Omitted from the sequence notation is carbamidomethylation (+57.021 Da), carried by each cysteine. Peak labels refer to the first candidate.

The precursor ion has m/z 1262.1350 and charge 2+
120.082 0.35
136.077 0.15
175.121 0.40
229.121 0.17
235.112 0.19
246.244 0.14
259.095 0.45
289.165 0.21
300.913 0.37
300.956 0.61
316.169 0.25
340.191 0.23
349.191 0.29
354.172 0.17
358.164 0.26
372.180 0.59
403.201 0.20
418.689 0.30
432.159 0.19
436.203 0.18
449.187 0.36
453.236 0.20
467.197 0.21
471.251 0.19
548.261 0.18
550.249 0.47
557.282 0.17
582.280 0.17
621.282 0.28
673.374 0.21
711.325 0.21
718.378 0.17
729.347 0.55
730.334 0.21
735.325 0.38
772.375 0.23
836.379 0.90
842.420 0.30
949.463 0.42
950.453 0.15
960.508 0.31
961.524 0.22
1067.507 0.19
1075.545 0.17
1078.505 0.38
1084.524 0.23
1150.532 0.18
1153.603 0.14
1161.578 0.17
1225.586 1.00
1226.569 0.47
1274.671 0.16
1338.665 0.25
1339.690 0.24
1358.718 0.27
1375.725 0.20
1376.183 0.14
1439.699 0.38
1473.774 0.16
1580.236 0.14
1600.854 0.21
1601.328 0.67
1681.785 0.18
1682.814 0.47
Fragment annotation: 120.082 Imm-F | 175.121 y1 | 229.121 int(VE) | 259.095 b2 | 289.165 y2 | 354.172 b3-H2O | 358.164 int(VEE) | 372.180 b3 | 436.203 y3 | 453.236 b4-H2O | 471.251 b4 | 550.249 y4 | 557.282 y5-CH4SO | 582.280 b5-H2O | 621.282 y5 | 711.325 b6-H2O | 729.347 b6 | 735.325 y6 | 772.375 y7-CH4SO | 836.379 y7 | 842.420 b7 | 949.463 y8 | 1067.507 b9-NH3 | 1078.505 y9 | 1084.524 b9 | 1161.578 y10-CH4SO | 1225.586 y10 | 1338.665 y11 | 1439.699 y12 | 1681.785 y14
Matches:
#1 EEIVEEINQTIFEITNANM(+15.99)NR - high
Mods: oxidation on M19
Chemical formula: C106H171N29O40S
Cleavages seen: 17 of 20
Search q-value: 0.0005
Source protein: HD domain-containing protein (RAK27_15590, A0AAW9JWT6)
Species: Carnobacterium maltaromaticum
Neutral mass: 2522.255 Da
Residues whose order the peaks leave open: N8-Q9

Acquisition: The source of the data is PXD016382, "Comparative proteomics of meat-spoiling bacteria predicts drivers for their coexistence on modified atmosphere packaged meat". Conditions of this sample: material: bacterial cells; medium: meat simulation medium; time: exponential growth phase. Enzyme used for proteolysis: trypsin. Mass spectrometer: Q Exactive HF-X. Fragmentation method: HCD.